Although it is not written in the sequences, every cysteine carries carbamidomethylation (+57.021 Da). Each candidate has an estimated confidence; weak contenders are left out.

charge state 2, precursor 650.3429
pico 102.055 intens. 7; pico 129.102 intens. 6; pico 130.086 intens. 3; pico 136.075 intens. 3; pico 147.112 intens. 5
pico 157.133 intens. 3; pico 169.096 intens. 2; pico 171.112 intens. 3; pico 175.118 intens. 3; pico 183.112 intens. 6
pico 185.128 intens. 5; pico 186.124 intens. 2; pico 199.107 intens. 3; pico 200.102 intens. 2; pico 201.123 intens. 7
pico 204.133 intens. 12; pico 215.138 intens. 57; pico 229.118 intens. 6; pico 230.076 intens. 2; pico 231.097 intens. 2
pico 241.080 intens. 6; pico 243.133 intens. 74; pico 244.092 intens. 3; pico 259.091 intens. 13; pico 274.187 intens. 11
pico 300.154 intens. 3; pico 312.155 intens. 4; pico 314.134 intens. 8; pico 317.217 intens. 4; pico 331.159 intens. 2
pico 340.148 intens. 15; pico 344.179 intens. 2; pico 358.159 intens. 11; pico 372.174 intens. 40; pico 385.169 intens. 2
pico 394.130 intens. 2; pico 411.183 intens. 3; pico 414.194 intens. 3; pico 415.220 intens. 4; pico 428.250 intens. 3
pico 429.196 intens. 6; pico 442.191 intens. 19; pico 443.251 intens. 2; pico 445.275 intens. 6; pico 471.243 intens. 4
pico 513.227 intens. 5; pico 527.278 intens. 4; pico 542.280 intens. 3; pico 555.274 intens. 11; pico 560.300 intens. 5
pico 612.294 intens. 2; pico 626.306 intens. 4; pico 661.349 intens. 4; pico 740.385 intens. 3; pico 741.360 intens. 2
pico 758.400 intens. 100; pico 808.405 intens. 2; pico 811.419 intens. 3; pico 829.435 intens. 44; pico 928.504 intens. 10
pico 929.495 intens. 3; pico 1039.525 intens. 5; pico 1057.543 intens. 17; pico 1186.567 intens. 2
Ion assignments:
147.11 → y1
204.13 → y2
317.22 → y3
445.28 → y4
560.30 → y5
661.35 → y6
758.40 → y7
829.44 → y8
415.22 → y8(2+)
928.50 → y9
1057.54 → y10
243.13 → b2
372.17 → b3
471.24 → b4
542.28 → b5
740.39 → b7
129.10 → y1-18
130.09 → y1-17
186.12 → y2-18
428.25 → y4-17
811.42 → y8-18
215.14 → a2
344.18 → a3
443.25 → a4
169.10 → AP internal
171.11 → VA internal
199.11 → PT internal
201.12 → EV-28 internal
229.12 → EV internal
231.10 → EE-28 internal
241.08 → EE-18 internal
244.09 → DQ internal
259.09 → EE internal
300.15 → EVA internal
314.13 → PTD internal
340.15 → EEV-18 internal
358.16 → EEV internal
385.17 → APTD internal
414.19 → DQIG internal
429.20 → EEVA internal
442.19 → PTDQ internal
555.27 → PTDQI internal
612.29 → PTDQIG internal
102.06 → Imm-E
Sequence: IEEVAPTDQIGK
Estimated probability: 0.99
Modifications: none | Theoretical neutral mass: 1298.6718 Da | Mass error: -0.4 ppm | Share of listed intensity explained: 88% | Backbone bonds with an ion: 10 of 11 | Observed mass: 1298.671 Da | Order not shown by the fragments: I1-E2

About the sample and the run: Enzymatic digestion was performed using trypsin. Spectra from Q Exactive. Where isotope peaks gave a fragment's charge, it was converted to its singly charged m/z.